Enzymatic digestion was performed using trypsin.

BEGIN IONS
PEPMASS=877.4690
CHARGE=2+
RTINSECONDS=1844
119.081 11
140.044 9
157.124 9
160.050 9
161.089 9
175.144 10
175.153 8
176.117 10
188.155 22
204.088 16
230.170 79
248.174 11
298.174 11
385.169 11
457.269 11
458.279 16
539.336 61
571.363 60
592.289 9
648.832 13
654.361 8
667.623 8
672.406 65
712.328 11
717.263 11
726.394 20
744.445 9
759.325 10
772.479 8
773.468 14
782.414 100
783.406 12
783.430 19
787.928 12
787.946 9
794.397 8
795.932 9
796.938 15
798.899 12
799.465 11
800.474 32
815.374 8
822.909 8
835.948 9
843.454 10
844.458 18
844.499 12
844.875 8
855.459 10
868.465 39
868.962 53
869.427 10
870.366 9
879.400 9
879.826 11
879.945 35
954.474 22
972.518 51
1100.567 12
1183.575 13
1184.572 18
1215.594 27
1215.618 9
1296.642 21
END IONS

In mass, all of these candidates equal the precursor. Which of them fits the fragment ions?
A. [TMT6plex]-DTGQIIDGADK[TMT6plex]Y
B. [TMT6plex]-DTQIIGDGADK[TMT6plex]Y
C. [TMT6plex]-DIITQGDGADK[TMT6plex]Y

C, namely [TMT6plex]-DIITQGDGADK[TMT6plex]Y. Matches among the b and y ions: 6 for A, 8 for B and 15 for C.

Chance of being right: 99%
Interpreted peaks: 230.17 intact tag; 458.28 b2; 539.34 y2; 571.36 b3; 592.29 y9^2; 648.83 y10^2; 654.36 y3; 672.41 b4; 782.41 y5; 783.43 b5-NH3; 800.47 b5; 868.47 prec-H2O^2; 868.96 prec-NH3^2; 954.47 y7; 972.52 b7; 1100.57 b9; 1183.58 y9; 1184.57 y9 iso1; 1215.59 b10; 1296.64 y10